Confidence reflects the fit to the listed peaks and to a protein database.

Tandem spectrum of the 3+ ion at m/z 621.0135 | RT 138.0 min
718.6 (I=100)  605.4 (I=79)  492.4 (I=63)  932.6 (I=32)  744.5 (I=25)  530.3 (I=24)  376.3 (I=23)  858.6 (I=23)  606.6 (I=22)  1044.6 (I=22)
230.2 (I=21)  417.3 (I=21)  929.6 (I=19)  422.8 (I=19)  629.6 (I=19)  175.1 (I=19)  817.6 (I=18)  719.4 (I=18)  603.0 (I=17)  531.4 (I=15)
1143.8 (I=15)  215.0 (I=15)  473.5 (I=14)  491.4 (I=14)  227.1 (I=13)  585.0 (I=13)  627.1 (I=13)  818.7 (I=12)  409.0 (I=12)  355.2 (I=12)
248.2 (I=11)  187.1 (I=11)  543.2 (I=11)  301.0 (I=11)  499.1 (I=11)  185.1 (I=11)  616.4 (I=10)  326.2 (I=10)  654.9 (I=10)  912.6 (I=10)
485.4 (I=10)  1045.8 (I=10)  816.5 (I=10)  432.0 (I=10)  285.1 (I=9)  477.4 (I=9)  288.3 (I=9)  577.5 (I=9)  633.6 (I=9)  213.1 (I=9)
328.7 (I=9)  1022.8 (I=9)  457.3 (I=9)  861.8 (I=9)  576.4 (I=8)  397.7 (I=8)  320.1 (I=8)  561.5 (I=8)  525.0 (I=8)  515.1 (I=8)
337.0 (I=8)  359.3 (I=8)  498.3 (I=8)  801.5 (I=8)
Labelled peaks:
m/z 175.1: y1
m/z 417.3: y3
m/z 530.3: y4
m/z 744.5: y6
m/z 858.6: y7
m/z 929.6: y8
m/z 1044.6: y9
m/z 1143.8: y10
m/z 492.4: b2
m/z 605.4: b3
m/z 718.6: b4
m/z 817.6: b5
m/z 932.6: b6
m/z 912.6: y8-NH3
m/z 577.5: a3
m/z 606.6: b3 iso1
m/z 719.4: b4 iso1
m/z 818.7: b5 iso1
m/z 1045.8: y9 iso1
First choice: [+229.1629]-FDLLVDANDVILER - almost certain
Modifications: a TMT 6/10/11-plex tag on the N-terminus
Formula: C81[13C]4H138N19[15N]O26
Precursor error: -0.5 ppm
Backbone bonds with an ion: 10 of 13
Protein match: Exosome complex component 10 (EXOSC10, Q01780)
Residues: 110-123
Protein's organism: Homo sapiens

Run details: The sample was prepared from Homo sapiens. The proteins underwent trypsin digestion. Mass spectrometer Orbitrap Fusion, fragmentation HCD. Expect fragment mass errors of up to 0.5 m/z.